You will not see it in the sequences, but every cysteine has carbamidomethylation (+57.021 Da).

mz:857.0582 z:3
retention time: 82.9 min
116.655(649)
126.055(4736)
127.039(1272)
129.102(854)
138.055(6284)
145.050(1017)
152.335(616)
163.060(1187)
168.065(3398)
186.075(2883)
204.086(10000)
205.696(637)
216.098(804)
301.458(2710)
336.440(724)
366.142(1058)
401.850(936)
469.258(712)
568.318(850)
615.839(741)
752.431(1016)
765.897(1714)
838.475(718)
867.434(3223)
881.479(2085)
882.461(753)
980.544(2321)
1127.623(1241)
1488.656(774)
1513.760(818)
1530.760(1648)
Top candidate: TNSTFVEALVNHAK carrying about 1038 Da of N-glycan of unsettled composition, probable
What each peak is: 129.102 (y1-H2O), 138.055 (HexNAc fragment), 168.065 (HexNAc-2H2O), 186.075 (HexNAc-H2O), 204.086 (HexNAc), 216.098 (b2), 366.142 (HexHexNAc), 469.258 (y4), 568.318 (y5), 752.431 (y7), 765.897 (Y0(2+)), 867.434 (Y1(2+)), 881.479 (y8), 980.544 (y9), 1127.623 (y10)

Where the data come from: The analysed material came from Sus scrofa domesticus. The digesting enzyme was trypsin. These are HCD spectra acquired on Q Exactive HF.